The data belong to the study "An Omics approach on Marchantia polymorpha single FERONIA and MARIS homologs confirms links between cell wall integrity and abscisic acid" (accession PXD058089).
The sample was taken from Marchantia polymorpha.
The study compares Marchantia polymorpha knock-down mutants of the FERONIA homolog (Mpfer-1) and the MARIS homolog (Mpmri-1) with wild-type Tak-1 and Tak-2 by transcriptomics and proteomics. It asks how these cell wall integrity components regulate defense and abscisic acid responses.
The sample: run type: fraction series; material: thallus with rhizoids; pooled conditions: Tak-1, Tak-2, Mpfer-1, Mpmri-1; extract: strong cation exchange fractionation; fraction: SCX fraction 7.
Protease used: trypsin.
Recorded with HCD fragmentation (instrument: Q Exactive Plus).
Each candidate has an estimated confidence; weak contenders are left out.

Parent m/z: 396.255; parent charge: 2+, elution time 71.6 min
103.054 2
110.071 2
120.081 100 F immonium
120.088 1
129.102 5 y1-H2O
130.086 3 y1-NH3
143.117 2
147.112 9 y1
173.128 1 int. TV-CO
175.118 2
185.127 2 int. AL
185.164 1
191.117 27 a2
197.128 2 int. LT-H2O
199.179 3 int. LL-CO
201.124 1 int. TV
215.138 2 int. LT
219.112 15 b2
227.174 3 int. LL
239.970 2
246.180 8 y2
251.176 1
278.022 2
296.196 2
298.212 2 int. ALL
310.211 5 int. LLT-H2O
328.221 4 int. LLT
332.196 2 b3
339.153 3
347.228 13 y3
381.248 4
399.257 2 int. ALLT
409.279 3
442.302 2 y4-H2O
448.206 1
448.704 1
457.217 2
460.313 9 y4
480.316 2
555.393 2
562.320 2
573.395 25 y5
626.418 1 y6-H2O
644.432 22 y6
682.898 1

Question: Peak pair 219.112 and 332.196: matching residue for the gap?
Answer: Subtraction gives 113.084, which matches the residue mass of leucine or isoleucine (L/I) (113.084).

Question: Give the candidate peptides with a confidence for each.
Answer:
* FALLTVK (confidence 99%)

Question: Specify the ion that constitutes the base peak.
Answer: That peak, m/z 120.081, is F immonium: the immonium ion of phenylalanine.

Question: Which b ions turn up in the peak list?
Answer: b2 and b3.

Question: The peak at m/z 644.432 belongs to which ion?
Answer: m/z 644.432 corresponds to y6, i.e. the last 6 residues (ALLTVK), charge 1+.